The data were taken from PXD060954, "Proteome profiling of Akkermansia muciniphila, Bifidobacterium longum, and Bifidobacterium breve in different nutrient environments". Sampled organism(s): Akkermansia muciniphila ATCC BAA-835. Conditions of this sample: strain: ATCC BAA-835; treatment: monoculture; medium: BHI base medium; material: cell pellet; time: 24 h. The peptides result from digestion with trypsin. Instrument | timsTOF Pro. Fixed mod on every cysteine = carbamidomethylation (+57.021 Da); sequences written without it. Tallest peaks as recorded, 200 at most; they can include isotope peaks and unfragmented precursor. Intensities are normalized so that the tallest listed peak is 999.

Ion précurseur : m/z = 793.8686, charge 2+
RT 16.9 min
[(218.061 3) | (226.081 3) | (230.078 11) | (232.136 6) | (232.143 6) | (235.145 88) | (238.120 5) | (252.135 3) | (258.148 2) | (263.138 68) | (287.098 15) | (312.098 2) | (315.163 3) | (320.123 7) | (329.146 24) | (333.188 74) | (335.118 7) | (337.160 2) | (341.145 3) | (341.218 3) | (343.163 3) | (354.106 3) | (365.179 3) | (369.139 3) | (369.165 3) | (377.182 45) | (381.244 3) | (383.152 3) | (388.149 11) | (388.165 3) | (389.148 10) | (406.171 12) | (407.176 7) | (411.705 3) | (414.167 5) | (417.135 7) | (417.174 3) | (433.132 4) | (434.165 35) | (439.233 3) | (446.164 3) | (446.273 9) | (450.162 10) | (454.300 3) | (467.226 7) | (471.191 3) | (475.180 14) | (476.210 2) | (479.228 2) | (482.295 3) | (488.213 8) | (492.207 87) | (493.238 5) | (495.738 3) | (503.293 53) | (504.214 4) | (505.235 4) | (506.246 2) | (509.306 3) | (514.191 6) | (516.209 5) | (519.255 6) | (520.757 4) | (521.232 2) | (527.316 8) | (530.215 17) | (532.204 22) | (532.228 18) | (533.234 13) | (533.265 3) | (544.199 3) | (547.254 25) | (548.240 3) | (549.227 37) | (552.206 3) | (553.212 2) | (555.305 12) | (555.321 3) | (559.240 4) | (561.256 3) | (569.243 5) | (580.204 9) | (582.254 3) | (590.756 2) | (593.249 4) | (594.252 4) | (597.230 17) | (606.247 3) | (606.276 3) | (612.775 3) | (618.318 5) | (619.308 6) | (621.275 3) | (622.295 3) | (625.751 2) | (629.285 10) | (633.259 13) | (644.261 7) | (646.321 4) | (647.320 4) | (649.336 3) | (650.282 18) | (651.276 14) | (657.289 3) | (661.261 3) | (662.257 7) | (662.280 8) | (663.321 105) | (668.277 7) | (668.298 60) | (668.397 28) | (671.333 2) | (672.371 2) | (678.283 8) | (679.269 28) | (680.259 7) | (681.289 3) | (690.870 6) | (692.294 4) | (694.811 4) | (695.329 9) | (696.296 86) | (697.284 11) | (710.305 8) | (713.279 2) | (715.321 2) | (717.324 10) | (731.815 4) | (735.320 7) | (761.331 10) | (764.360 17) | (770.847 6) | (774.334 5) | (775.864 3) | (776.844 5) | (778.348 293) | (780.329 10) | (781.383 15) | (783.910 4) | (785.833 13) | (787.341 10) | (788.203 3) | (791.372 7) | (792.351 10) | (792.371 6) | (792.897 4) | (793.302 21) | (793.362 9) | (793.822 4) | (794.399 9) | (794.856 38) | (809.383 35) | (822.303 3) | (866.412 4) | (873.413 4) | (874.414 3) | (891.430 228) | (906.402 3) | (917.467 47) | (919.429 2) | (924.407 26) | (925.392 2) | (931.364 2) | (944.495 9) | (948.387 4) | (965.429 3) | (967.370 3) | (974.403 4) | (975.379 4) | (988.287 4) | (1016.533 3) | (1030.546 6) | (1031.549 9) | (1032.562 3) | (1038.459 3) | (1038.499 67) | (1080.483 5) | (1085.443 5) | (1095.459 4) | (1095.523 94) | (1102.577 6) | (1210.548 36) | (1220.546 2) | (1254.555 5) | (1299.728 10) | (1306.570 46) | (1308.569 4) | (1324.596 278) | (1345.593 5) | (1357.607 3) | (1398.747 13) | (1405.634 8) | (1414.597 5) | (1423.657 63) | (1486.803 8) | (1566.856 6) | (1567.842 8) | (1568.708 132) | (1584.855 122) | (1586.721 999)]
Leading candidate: YVNDGFIDCGITGR
Confidence: very strong
Other contenders: -
Mods: only the fixed ones
Formula: C68H103N19O23S
Precursor error: +2.0 ppm
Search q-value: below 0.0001
From protein: ATP phosphoribosyltransferase (hisG, B2UR48)
Organism: Akkermansia muciniphila
Precursor neutral mass: 1585.723 Da
Assignments: 230.078 -> internal ND, 235.145 -> a2, 263.138 -> b2, 287.098 -> internal NDG, 320.123 -> internal DGF, 329.146 -> internal VND, 333.188 -> y3, 377.182 -> b3, 389.148 -> internal IDC, 434.165 -> internal NDGF, 446.273 -> y4, 475.180 -> b4-NH3, 492.207 -> b4, 503.293 -> y5, 521.232 -> a5, 532.204 -> b5-NH3, 549.227 -> b5, 663.321 -> y6, 668.298 -> a6, 678.283 -> b6-H2O, 679.269 -> b6-NH3, 696.296 -> b6, 778.348 -> y7, 781.383 -> a7, 791.372 -> b7-H2O, 792.371 -> b7-H2O M+1, 809.383 -> b7, 891.430 -> y8, 906.402 -> b8-H2O, 924.407 -> b8, 1038.499 -> y9, 1095.523 -> y10, 1210.548 -> y11, 1306.570 -> y12-H2O, 1324.596 -> y12, 1423.657 -> y13, 1586.721 -> parent